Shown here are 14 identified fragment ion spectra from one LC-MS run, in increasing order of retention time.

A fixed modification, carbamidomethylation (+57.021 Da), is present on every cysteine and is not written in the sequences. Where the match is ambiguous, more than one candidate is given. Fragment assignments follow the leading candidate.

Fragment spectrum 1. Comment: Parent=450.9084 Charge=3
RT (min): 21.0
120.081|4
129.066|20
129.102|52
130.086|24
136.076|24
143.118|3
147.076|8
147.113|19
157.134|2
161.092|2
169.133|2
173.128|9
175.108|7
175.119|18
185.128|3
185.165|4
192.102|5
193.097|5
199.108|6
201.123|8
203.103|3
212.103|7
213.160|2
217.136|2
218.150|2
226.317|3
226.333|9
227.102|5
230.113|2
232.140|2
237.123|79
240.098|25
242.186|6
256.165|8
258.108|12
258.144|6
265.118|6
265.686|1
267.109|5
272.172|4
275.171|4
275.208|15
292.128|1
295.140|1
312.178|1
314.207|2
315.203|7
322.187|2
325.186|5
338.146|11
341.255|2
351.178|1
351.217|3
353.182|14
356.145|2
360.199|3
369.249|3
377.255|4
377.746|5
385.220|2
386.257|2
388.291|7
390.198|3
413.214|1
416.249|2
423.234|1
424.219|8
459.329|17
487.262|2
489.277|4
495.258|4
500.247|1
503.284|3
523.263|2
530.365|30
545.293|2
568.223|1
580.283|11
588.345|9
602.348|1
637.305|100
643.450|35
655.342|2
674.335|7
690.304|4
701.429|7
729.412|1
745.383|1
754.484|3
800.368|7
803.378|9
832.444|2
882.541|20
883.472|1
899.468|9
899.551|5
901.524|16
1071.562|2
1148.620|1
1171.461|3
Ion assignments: {"y1-H2O": 129.102, "y1-NH3": 130.086, "y1": 147.113, "a2": 175.108, "b2": 203.103, "y2-NH3": 258.144, "y2": 275.171, "y3": 390.198, "y4": 503.284, "y5": 602.348, "y7": 832.444, "y10": 1148.620}
Putative IDs:
  TTTSKETVLDQK - good
Mods: none
Elemental formula: C56H99N15O23
Bond coverage: 7 of 11
Likely co-fragmented peptide: EQLAALKK, 2+, precursor 450.78. Ions: b2 258.108, y2 275.208, y3 388.291, y4 459.329, y5 530.365, y6 643.450

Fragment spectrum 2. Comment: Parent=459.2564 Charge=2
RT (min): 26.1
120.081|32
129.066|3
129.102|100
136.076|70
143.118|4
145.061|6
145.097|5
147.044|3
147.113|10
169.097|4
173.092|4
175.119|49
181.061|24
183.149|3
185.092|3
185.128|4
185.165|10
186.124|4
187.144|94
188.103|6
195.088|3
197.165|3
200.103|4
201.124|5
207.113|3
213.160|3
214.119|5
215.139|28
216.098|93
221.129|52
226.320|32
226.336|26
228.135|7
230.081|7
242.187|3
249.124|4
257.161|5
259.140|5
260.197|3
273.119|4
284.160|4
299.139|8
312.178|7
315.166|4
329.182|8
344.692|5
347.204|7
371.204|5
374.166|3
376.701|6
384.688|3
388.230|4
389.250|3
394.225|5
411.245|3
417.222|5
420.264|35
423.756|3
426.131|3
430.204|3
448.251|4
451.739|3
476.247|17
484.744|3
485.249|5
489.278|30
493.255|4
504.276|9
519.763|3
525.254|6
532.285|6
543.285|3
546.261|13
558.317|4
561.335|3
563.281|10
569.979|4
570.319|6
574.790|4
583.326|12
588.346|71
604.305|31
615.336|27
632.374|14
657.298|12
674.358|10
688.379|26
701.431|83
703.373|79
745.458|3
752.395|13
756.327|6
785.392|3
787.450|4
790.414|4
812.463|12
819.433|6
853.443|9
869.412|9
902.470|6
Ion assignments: {"y1": 175.119, "a2": 187.144, "b2": 215.139, "y2-NH3": 259.140, "y3": 347.204, "y4": 476.247, "y5": 604.305, "y6": 703.373}
Putative IDs:
  TIVQEATR - firm
Mods: none
Elemental formula: C38H68N12O14
Bond coverage: 5 of 7
Likely co-fragmented peptide: TFSGQTHGFVHR, 3+, precursor 458.56. Ions: b2 249.124, y2 312.178, y3 411.245, y4 558.317, y5 615.336, y6 752.395, y7 853.443

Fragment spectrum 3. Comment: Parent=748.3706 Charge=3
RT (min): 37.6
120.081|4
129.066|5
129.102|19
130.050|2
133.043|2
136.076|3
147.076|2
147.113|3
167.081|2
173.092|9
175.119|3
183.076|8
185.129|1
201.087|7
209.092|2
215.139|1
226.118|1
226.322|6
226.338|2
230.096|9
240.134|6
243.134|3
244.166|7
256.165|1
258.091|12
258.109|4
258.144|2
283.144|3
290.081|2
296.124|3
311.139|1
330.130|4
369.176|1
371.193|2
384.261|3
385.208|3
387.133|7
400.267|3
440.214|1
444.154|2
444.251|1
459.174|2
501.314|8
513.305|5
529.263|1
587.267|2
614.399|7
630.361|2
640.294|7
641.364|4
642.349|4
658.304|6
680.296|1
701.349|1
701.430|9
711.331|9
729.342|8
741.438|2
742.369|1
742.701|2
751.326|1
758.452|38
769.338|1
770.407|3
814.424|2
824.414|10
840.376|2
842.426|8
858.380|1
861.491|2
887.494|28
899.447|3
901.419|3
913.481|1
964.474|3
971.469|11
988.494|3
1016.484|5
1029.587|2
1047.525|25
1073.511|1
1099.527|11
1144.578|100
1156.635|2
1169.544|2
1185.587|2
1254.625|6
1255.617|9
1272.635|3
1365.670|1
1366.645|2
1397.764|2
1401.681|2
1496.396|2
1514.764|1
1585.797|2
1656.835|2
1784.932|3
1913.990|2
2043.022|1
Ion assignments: {"y1-H2O": 129.102, "C(cam) immonium": 133.043, "y1": 147.113, "a2": 173.092, "b2-H2O": 183.076, "internal AL": 185.129, "b2": 201.087, "internal LT": 215.139, "internal QP": 226.118, "internal PC-CO": 230.096, "internal EK-H2O": 240.134, "internal LE": 243.134, "y2": 244.166, "internal AAL": 256.165, "internal PC": 258.091, "internal EQ": 258.109, "internal EK": 258.144, "internal CE": 290.081, "b3": 330.130, "internal LEQ": 371.193, "internal KAAL": 384.261, "internal AALE": 385.208, "internal PCE": 387.133, "y3": 400.267, "internal PCEG": 444.154, "y8++": 444.251, "b4": 459.174, "y4": 501.314, "b5": 587.267, "y5": 614.399, "b6-H2O": 640.294, "b6": 658.304, "y12++": 701.349, "y6": 701.430, "b7-H2O": 711.331, "b7": 729.342, "prec-H2O+++": 742.369, "prec-NH3+++": 742.701, "y7": 758.452, "b8-H2O": 824.414, "b8": 842.426, "y8": 887.494, "b9": 971.469, "y9": 1047.525, "b10": 1099.527, "y10": 1144.578, "y11-H2O": 1254.625, "y11-NH3": 1255.617, "y11": 1272.635, "y12": 1401.681, "y13": 1514.764, "y14": 1585.797, "y15": 1656.835, "y16": 1784.932, "y17": 1913.990, "y18": 2043.022}
Putative IDs:
  EAEEKAALEQPCEGSLTRPK - firm
Mods: only the fixed ones
Elemental formula: C93H155N27O35S
Bond coverage: 18 of 19

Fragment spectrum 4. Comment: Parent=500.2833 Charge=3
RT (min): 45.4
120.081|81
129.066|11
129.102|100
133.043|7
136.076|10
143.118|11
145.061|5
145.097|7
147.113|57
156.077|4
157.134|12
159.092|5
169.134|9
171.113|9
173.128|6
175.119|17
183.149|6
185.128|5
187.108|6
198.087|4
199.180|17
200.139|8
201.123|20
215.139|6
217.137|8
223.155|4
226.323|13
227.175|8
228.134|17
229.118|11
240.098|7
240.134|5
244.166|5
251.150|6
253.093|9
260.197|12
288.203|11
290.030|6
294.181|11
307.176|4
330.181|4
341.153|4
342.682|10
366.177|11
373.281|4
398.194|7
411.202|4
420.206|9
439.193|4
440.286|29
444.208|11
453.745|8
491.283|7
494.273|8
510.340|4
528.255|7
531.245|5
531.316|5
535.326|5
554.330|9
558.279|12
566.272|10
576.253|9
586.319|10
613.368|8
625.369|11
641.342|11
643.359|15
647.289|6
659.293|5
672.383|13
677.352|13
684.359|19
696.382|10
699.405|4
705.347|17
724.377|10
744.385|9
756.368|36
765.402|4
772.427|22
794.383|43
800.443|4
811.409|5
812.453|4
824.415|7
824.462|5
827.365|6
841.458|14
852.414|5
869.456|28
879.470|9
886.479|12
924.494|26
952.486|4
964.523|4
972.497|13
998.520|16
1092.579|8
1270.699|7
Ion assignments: {"F immonium": 120.081, "y1-H2O": 129.102, "b2": 145.061, "y1": 147.113, "b3-H2O": 198.087, "y2": 260.197, "y4": 535.326, "b6": 586.319, "y5": 672.383, "b7": 699.405, "y6": 800.443, "b9": 964.523, "b10": 1092.579}
Putative IDs:
  GSAKELLQHQFLK - firm
Mods: none
Elemental formula: C68H111N19O19
Bond coverage: 8 of 12

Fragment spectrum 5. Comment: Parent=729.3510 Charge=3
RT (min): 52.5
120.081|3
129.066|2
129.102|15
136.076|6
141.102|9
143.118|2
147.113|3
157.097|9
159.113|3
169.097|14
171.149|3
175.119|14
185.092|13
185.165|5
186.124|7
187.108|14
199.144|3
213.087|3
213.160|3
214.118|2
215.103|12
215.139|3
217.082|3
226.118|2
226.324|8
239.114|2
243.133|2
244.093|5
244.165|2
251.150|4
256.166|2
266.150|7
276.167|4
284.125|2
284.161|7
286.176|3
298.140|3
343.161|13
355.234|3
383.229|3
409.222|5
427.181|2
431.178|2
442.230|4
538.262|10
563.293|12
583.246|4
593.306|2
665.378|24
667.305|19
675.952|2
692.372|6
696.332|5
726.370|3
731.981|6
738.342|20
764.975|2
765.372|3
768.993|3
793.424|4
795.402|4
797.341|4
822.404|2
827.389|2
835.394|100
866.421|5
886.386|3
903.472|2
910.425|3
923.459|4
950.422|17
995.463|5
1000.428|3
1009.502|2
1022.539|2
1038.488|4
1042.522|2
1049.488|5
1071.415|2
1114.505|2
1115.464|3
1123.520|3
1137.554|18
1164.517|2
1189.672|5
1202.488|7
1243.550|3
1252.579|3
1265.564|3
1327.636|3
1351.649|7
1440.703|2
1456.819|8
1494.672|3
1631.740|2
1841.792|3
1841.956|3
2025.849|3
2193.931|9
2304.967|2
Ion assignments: {"Y immonium": 136.076, "internal PA-CO": 141.102, "internal PA": 169.097, "y1": 175.119, "internal DP-CO": 185.092, "internal VL-CO": 185.165, "a2": 187.108, "internal DP": 213.087, "internal VL": 213.160, "b2": 215.103, "internal TD": 217.082, "internal HT": 239.114, "internal DQ": 244.093, "internal LH": 251.150, "internal DPA": 284.125, "internal PAE": 298.140, "b3": 343.161, "y3": 409.222, "internal DVDP": 427.181, "internal TDVD": 431.178, "b4": 442.230, "y4": 538.262, "y5": 667.305, "b6": 692.372, "y18+++": 696.332, "y6": 738.342, "b7": 793.424, "y7": 835.394, "b8-H2O": 903.472, "y8": 950.422, "y9": 1049.488, "b10": 1137.554, "y10": 1164.517, "y11": 1265.564, "b12": 1351.649, "y13": 1494.672, "y14": 1631.740}
Putative IDs:
  VDQVLHTQTDVDPAEEYAR - firm
Mods: none
Elemental formula: C93H144N26O35
Bond coverage: 17 of 18

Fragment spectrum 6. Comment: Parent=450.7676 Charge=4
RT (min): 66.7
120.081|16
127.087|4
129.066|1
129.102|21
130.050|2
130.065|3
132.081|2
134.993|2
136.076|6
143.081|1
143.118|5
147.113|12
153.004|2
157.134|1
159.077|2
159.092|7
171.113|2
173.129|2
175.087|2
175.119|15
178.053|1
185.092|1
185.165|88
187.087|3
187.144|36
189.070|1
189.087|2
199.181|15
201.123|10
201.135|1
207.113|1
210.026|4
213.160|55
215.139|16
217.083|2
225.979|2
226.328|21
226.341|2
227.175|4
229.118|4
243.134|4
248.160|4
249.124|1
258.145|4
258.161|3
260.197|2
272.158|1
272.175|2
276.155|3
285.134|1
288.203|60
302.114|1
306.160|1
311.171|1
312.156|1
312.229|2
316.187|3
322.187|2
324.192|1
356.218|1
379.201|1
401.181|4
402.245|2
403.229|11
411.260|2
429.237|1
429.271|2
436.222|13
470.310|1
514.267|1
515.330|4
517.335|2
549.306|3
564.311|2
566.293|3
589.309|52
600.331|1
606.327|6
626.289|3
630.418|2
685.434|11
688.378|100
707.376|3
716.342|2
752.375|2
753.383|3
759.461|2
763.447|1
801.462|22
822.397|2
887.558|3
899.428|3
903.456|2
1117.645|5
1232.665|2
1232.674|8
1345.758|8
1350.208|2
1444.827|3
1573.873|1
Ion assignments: {"y1-H2O": 129.102, "y1": 147.113, "a2": 199.181, "b2": 227.175, "y2-H2O": 258.145, "y2": 276.155, "b3": 356.218, "y4": 517.335, "y5": 630.418, "y6": 759.461, "y7": 887.558, "y9": 1117.645, "y10": 1232.674, "y11": 1345.758, "y12": 1444.827, "y13": 1573.873}
Putative IDs:
  LLEVLDTEKELLKEK - good
Mods: none
Elemental formula: C81H142N18O27
Bond coverage: 11 of 14

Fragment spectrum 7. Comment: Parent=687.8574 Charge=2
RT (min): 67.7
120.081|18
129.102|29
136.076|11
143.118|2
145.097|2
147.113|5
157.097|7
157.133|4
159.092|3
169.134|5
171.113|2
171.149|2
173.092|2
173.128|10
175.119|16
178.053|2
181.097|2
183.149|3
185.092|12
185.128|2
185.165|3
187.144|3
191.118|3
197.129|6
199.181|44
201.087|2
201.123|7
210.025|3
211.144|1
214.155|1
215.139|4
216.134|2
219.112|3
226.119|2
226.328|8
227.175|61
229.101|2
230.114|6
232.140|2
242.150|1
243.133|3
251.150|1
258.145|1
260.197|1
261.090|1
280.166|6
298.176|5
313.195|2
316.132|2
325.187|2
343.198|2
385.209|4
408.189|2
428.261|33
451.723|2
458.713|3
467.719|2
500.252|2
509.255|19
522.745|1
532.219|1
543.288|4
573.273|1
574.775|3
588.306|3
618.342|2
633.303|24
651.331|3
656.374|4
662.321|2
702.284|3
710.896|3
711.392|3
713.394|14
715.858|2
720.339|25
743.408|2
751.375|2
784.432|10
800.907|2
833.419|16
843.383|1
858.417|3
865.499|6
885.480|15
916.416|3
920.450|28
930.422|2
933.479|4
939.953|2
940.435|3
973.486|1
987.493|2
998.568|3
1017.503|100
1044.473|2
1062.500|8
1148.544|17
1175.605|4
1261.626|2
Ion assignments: {"internal PS-CO": 157.097, "internal SL-CO": 173.128, "y1": 175.119, "internal PS": 185.092, "a2": 199.181, "internal SL": 201.123, "b2": 227.175, "internal MP": 229.101, "internal ME": 261.090, "internal PSL-H2O": 280.166, "internal PSL": 298.176, "internal MPS": 316.132, "internal PSLS": 385.209, "y8-H2O++": 451.723, "y9-H2O++": 500.252, "y9++": 509.255, "y10++": 574.775, "y5": 633.303, "y6": 720.339, "y7": 833.419, "y8": 920.450, "y9": 1017.503, "y10": 1148.544, "y11": 1261.626}
Putative IDs:
  ILMPSLSPTMER - firm
Mods: none
Elemental formula: C59H103N15O18S2
Bond coverage: 8 of 11
Likely co-fragmented peptide: KACGDSTLTQITAGLDPVGR, 3+, precursor 687.35. Ions: y2 232.140, y4 428.261, b5 532.219, y5 543.288, y6 656.374, y7 713.394, y8 784.432, y9 885.480, y10 998.568

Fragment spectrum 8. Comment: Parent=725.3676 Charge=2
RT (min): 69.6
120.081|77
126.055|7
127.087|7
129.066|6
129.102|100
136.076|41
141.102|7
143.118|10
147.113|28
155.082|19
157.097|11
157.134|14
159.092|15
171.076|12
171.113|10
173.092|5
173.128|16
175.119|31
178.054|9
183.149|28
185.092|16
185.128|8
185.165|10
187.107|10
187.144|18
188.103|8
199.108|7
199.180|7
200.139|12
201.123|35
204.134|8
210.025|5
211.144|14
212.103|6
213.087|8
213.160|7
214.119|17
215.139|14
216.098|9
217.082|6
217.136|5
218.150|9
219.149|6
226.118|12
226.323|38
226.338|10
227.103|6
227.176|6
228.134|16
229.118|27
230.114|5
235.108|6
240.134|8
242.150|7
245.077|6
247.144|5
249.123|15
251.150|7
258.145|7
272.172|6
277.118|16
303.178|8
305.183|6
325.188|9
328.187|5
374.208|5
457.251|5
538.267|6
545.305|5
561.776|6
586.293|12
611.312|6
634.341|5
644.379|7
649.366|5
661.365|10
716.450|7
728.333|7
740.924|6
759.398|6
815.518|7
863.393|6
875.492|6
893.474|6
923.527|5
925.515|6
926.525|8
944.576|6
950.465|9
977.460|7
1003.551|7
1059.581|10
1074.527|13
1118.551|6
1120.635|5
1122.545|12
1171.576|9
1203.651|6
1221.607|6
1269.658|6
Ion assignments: {"y1-H2O": 129.102, "y1": 147.113, "y2-NH3": 187.107, "a2": 201.123, "y2": 204.134, "b2": 229.118, "y3": 305.183, "b3": 328.187, "y10++": 561.776, "y11++": 611.312, "y6": 634.341, "y8": 893.474, "y10": 1122.545, "y11": 1221.607}
Putative IDs:
  DLVNDMKSELTGK - good
Mods: none
Elemental formula: C60H104N16O23S
Bond coverage: 7 of 12

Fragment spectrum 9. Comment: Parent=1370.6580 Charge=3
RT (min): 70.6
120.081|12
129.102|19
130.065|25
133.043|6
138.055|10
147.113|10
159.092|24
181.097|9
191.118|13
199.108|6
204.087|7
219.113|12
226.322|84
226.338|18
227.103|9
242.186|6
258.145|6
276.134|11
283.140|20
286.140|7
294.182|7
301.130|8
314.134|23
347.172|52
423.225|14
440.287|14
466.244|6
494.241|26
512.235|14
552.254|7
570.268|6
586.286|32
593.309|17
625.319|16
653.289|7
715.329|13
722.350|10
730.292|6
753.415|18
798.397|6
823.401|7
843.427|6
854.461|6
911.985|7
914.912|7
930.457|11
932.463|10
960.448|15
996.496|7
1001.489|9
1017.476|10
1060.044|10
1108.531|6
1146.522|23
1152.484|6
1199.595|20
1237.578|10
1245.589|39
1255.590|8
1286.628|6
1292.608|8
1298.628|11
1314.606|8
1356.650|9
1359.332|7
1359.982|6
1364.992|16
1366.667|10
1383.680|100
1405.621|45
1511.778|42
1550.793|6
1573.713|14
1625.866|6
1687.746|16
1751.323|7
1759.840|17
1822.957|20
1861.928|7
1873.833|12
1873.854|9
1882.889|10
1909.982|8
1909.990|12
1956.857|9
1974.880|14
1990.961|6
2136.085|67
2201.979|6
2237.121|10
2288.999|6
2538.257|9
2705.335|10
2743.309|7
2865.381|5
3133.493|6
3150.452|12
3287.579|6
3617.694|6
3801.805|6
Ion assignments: {"F immonium": 120.081, "y1-H2O": 129.102, "C(cam) immonium": 133.043, "y1": 147.113, "W immonium": 159.092, "internal TP-H2O": 181.097, "a2": 191.118, "internal TP": 199.108, "b2": 219.113, "internal PE": 227.103, "internal IK": 242.186, "y2-H2O": 258.145, "internal FQ": 276.134, "internal PAN": 283.140, "internal GEV": 286.140, "internal NW": 301.130, "internal PES": 314.134, "b3": 347.172, "y3": 423.225, "internal PTIK": 440.287, "a4": 466.244, "b4": 494.241, "internal PESPT": 512.235, "internal PANWT": 570.268, "y4": 586.286, "b5": 593.309, "internal PESPTI": 625.319, "y5": 715.329, "b6": 722.350, "b7": 823.401, "y6": 843.427, "y16++": 911.985, "y7": 930.457, "y8": 1001.489, "b9": 1017.476, "b10": 1146.522, "y10": 1199.595, "b11": 1245.589, "y11": 1286.628, "prec-NH3+++": 1364.992, "y12": 1383.680, "b12": 1405.621, "y13": 1511.778, "b14": 1573.713, "b15": 1687.746, "y16": 1822.957, "b16": 1873.833, "y17": 1909.990, "b17-H2O": 1956.857, "b17": 1974.880, "y19": 2136.085, "y20": 2237.121, "y24": 2705.335, "y25": 2865.381, "y28-NH3": 3133.493, "y29": 3287.579}
Putative IDs:
  AFQFVETHGEVCPANWTPESPTIKPSPTASKEYFEK - firm
Mods: only the fixed ones
Elemental formula: C187H273N45O58S
Bond coverage: 27 of 35

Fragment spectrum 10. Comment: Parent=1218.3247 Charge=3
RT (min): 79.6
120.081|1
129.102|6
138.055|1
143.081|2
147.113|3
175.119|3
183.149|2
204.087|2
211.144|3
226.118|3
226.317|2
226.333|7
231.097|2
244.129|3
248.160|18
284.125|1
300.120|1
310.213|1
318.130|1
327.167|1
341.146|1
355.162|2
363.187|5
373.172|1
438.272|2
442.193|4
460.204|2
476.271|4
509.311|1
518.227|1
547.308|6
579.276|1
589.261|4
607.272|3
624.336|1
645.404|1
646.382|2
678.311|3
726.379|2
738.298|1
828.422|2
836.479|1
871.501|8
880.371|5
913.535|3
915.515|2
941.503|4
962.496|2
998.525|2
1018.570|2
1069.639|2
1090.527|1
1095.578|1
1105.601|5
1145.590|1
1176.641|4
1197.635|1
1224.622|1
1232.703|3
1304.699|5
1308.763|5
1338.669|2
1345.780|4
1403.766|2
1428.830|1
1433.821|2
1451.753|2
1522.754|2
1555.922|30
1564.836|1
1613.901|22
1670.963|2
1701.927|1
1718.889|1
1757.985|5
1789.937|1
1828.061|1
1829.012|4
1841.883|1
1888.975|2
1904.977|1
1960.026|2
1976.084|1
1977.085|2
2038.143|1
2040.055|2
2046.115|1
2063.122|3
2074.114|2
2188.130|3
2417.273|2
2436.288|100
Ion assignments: {"F immonium": 120.081, "y1": 175.119, "y6": 645.404, "b14++": 726.379, "b7": 828.422, "y8": 871.501, "b8": 941.503, "b19-NH3++": 962.496, "b9": 998.525, "y9": 1018.570, "b10": 1095.578, "y10": 1105.601, "y11": 1176.641, "b11": 1224.622, "y12": 1304.699, "b13": 1338.669, "y13": 1403.766, "b14": 1451.753, "b15": 1564.836, "y15": 1613.901, "b20": 2040.055}
Putative IDs:
  IKQESNQIGPEGGILSSTTVPLVQASFPEGALTKR - firm
Mods: none
Elemental formula: C160H266N44O53
Bond coverage: 17 of 34
Likely co-fragmented peptide: AATESFASDPILYRPVAVALDTK, 2+, precursor 1218.14. Ions: b2 143.081, y1 147.113, b3 244.129, y2 248.160, y3 363.187, b4 373.172, b5 460.204, y4 476.271, y5 547.308, b6 607.272, y6 646.382, b7 678.311, b9 880.371, y9 913.535, y10 1069.639, y11 1232.703, y12 1345.780, b14 1522.754, y14 1555.922, y16 1757.985, y17 1829.012, b18 1888.975, b19 1960.026, y18 1976.084, y19 2063.122, b21 2188.130

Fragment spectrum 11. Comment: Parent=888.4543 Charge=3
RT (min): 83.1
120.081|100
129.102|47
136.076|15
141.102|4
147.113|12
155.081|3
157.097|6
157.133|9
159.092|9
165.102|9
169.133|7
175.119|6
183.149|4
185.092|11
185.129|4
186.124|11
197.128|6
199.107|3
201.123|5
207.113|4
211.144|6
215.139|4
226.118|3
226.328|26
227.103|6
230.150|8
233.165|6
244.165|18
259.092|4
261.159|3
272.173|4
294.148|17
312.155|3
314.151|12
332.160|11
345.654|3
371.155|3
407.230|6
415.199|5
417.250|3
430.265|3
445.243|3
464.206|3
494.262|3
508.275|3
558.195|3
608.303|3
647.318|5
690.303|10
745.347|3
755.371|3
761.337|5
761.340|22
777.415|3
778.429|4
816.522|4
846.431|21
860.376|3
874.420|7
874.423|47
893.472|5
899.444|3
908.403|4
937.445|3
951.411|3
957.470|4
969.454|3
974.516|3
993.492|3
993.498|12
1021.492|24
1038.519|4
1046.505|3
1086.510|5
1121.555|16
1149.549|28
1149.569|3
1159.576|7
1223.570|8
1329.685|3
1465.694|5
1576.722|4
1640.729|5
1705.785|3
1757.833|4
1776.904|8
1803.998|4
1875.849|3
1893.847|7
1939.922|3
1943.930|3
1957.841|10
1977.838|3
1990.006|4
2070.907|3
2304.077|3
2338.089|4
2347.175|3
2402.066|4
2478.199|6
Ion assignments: {"F immonium": 120.081, "y1-H2O": 129.102, "Y immonium": 136.076, "y1": 147.113, "W immonium": 159.092, "b2": 186.124, "y2": 244.165, "y3": 407.230, "y7-NH3++": 445.243, "y4": 508.275, "b7": 745.347, "b8": 860.376, "y15-H2O++": 893.472, "b10-H2O": 1086.510, "b16": 1757.833, "y15": 1803.998, "b17": 1943.930, "y17": 1990.006, "y20": 2347.175, "y21": 2478.199}
Putative IDs:
  GKMEDIADFPVRPSDVWIVTYPK - firm
Mods: none
Elemental formula: C123H187N29O35S
Bond coverage: 11 of 22
Likely co-fragmented peptide: FRCPEALFQPSFLGMESCGIHETTFNSIM[Oxidation]K, 4+, precursor 888.41. Ions: y2 294.148, b3 464.206, y4 494.262, y5 608.303, b5 690.303, y6 755.371, b6 761.337, b7 874.420, y8 957.470, b8 1021.492, b9 1149.549, y10 1223.570, y14 1640.729, y17 1957.841, y21 2402.066

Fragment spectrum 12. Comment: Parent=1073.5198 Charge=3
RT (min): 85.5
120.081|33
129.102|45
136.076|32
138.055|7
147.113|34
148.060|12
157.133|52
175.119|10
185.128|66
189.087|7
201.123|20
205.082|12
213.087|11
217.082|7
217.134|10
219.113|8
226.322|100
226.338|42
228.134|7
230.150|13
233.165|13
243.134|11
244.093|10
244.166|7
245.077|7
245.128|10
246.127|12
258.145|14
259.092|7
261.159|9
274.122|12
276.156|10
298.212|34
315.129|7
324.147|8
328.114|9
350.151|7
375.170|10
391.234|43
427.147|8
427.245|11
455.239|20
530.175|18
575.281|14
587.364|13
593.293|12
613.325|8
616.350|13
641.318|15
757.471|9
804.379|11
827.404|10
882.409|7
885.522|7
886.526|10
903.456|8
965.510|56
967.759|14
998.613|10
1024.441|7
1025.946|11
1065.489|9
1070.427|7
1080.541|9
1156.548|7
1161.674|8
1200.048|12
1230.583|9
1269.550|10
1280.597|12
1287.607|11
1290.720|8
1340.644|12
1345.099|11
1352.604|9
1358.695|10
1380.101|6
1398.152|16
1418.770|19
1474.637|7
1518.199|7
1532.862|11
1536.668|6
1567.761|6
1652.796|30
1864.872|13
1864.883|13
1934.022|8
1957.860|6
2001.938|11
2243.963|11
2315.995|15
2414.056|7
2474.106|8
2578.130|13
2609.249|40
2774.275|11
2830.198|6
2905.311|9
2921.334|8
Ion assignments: {"F immonium": 120.081, "y1-H2O": 129.102, "y1": 147.113, "a2": 157.133, "b2": 185.128, "b3": 298.212, "y3": 391.234, "y5-H2O": 575.281, "y5": 593.293, "y8": 965.510, "y9": 1080.541, "y14": 1652.796, "y16": 1864.872, "y17": 2001.938, "b23-NH3": 2609.249, "y24": 2774.275, "y25": 2921.334}
Putative IDs:
  ALLFSNNSQELHPDPFQAEDPFKSDPFK - good
Mods: none
Elemental formula: C147H212N36O46
Bond coverage: 11 of 27
Likely co-fragmented peptide: CLTKLPEGTTYEEYLGAEYLQAVGNIRK, 3+, precursor 1072.88. Ions: b2 274.122, b3 375.170, y5 587.364, b5 616.350, y7 757.471, y8 885.522, y9 998.613, y10 1161.674, y11 1290.720, y13 1418.770

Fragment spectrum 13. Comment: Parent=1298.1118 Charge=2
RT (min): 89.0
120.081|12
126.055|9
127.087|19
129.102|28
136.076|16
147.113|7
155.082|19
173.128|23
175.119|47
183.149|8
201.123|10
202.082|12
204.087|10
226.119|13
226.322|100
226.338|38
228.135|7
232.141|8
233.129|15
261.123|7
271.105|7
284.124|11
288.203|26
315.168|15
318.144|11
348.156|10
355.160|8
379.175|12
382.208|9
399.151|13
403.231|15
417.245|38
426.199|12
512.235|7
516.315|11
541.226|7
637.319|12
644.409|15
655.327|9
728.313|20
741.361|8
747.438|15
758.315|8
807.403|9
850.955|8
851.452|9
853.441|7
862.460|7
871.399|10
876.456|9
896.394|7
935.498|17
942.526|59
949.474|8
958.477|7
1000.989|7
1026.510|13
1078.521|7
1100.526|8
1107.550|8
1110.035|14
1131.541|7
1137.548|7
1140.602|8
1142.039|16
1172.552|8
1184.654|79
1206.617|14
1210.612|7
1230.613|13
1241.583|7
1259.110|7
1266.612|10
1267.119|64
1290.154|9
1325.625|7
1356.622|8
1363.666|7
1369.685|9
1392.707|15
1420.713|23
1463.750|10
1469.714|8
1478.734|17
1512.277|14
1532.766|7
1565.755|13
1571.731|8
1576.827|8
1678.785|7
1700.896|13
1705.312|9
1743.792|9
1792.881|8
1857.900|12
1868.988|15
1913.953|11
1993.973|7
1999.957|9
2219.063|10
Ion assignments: {"Y immonium": 136.076, "y1": 175.119, "y2": 232.141, "b3": 315.168, "y3": 379.175, "y6": 758.315, "y7-CH4SO": 807.403, "b8": 853.441, "y7": 871.399, "b9-H2O": 949.474, "b18++": 1000.989, "b20-NH3++": 1100.526, "y11": 1241.583, "y15-CH4SO": 1678.785}
Putative IDs:
  KADPQEAINCLNAAIDIYTDM[Oxidation]GR - good
Mods: oxidation on M21
Elemental formula: C108H175N31O39S2
Bond coverage: 9 of 22

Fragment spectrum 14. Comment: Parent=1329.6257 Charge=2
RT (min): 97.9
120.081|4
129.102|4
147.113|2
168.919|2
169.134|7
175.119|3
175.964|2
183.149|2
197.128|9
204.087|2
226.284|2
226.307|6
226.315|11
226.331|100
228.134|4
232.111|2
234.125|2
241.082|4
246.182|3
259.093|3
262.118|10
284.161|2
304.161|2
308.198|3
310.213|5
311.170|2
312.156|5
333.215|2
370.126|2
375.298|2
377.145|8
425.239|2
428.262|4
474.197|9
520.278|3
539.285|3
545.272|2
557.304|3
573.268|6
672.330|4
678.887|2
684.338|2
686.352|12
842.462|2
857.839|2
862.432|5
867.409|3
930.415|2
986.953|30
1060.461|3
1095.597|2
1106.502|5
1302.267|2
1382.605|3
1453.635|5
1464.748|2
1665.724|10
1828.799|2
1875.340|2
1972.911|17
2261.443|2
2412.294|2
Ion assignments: {"F immonium": 120.081, "y1-H2O": 129.102, "y1": 147.113, "a2": 234.125, "y2": 246.182, "b2": 262.118, "internal LPP": 308.198, "internal PVL": 310.213, "internal DPV": 312.156, "y3": 333.215, "b3": 377.145, "internal DPVL": 425.239, "b4": 474.197, "internal PPLPD": 520.278, "a5": 545.272, "b5": 573.268, "b6": 686.352, "b8-H2O": 862.432, "y7": 867.409, "y17++": 986.953, "y12": 1453.635, "y14": 1665.724, "y17": 1972.911}
Putative IDs:
  NFDPVLPPLPDNIDEDFEEESVK - firm
Mods: none
Elemental formula: C119H176N26O43
Bond coverage: 11 of 22

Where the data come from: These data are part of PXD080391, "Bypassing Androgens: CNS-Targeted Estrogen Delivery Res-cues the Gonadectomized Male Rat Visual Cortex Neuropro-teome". This sample is of Rattus norvegicus origin. Experimental condition: strain: Brown Norway; material: visual cortex; treatment: orchiectomy. The sample was digested using trypsin. MS instrument: Orbitrap Exploris 480.